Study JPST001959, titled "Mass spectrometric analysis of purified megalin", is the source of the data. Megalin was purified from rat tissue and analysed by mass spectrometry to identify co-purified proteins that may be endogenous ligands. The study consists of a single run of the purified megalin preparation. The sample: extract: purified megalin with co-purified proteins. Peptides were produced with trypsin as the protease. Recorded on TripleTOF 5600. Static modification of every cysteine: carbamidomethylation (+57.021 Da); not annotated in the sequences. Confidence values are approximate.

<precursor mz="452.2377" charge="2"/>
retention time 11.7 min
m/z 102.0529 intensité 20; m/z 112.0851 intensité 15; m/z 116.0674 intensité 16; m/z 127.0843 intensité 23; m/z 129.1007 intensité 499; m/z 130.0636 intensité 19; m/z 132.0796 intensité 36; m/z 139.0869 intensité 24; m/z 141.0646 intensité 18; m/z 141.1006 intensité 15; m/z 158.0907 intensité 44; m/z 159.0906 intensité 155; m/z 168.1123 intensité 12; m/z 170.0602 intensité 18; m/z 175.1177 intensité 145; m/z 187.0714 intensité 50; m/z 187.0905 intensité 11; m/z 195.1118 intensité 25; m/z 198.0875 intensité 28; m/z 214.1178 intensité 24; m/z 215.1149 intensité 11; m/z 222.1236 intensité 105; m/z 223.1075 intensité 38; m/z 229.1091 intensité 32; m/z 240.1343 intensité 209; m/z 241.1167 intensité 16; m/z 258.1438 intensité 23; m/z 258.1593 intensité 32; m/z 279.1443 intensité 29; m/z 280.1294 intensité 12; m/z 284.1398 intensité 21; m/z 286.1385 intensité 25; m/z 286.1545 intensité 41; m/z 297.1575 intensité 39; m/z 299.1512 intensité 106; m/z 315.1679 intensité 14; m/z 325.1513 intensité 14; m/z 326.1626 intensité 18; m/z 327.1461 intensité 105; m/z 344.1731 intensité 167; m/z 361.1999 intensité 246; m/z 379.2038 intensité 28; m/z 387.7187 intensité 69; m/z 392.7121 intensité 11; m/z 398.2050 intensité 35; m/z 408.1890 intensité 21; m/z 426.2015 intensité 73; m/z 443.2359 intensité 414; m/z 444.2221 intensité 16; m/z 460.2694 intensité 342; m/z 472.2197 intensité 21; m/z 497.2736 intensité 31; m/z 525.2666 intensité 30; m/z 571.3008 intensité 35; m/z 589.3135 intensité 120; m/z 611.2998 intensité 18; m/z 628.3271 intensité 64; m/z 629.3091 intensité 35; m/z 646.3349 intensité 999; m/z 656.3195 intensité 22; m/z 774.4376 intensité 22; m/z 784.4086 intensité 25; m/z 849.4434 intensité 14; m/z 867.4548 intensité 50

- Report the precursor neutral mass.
  Evaluating 2 × (m/z − 1.00728) gives 902.461 Da.

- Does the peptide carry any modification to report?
  No, nothing to report.

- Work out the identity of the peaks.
  m/z 646.33: y5
m/z 443.24: precursor-H2O^2
m/z 460.27: y3
m/z 361.20: y2
m/z 240.13: b2-H2O
m/z 344.17: y2-NH3
m/z 159.09: immonium W
m/z 175.12: y1
m/z 589.31: y4
m/z 426.20: b4-H2O
m/z 387.72: y6^2
m/z 628.33: y5-H2O
m/z 187.07: int. GE
m/z 158.09: y1-NH3
m/z 286.15: y4-H2O^2
m/z 297.16: b3-H2O
m/z 629.31: y5-NH3
m/z 571.30: y4-H2O
m/z 525.27: b5-H2O
m/z 379.20: y6-NH3^2
m/z 258.14: b2
m/z 774.44: y6
m/z 472.22: int. GEVW
m/z 241.12: b2-NH3
m/z 315.17: b3

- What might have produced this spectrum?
  EKGEVWR
Posterior probability: 99%

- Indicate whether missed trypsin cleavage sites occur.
  Missed after K2; count 1.